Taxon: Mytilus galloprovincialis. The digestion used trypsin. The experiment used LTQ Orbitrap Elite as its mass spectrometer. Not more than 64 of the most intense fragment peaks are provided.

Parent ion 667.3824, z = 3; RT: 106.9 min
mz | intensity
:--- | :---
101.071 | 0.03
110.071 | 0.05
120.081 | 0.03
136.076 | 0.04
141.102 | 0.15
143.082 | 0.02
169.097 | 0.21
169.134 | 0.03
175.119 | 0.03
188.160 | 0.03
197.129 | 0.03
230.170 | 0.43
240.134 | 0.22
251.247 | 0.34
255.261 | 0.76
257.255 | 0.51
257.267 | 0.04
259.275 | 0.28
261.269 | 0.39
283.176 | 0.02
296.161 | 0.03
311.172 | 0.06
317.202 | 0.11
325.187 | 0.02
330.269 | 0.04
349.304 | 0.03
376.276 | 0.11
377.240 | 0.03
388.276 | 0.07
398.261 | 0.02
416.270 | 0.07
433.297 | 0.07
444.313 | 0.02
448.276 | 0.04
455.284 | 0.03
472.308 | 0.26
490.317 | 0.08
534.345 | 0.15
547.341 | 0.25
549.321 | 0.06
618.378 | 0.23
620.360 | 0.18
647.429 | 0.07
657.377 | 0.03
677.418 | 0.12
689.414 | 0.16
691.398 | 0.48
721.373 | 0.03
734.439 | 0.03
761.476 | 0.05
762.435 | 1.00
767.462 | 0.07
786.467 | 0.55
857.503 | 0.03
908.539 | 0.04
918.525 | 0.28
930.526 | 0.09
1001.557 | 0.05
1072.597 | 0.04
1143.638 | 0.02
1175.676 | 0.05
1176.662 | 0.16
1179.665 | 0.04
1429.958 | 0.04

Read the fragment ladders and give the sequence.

Precursor record: m/z 667.3824 | charge 3+ | neutral mass 1999.125 Da.

The y-ion series, read from the C-terminus, with a start of 19.018 (water plus a proton):
y1 376.276: +357.258 = K(+229.16)
y2 433.297: +57.021 = G
y3 490.317: +57.020 = G
y4 547.341: +57.024 = G
y5 618.378: +71.037 = A
y6 689.414: +71.036 = A
y7 786.467: +97.053 = P
y8 857.503: +71.036 = A
Remaining mass between the last y ion and MH+: 1142.63 = residues not identified by this step

b series read N-terminus first; origin at a proton (1.007):
b1 377.240: +376.233 = F with the terminal +229.16
b2 448.276: +71.036 = A
b? 762.435: +314.159 = residues not identified by this step
b? 930.526: +168.091 = tentatively A + P, order unknown
b? 1001.557: +71.031 = A
b? 1072.597: +71.040 = A
b? 1143.638: +71.041 = A

These steps get as far as [TMT6plex]-FA[314.159][168.091]AAAAPAAGGGK[TMT6plex], leaving the gaps open.

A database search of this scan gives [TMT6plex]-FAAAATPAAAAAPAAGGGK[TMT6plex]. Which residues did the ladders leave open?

314.159 Da is AAAT, whose residues add up to 314.159.
168.091 Da is PA, whose residues add up to 168.090.
Total: 1999.126 Da calculated, 1999.125 Da from the precursor.

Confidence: 95%
What each peak is: imm F 120.081, whole tag 230.170, int(PAA) 240.134, int(PAAA) 311.172, y1 376.276, b1 377.240, y2-17 416.270, y2 433.297, b2 448.276, y3-18 472.308, y3 490.317, y4 547.341, y5 618.378, y6 689.414, a6 734.439, b6 762.435, y7 786.467, y8 857.503, b8 930.526, b9 1001.557, b10 1072.597, b11 1143.638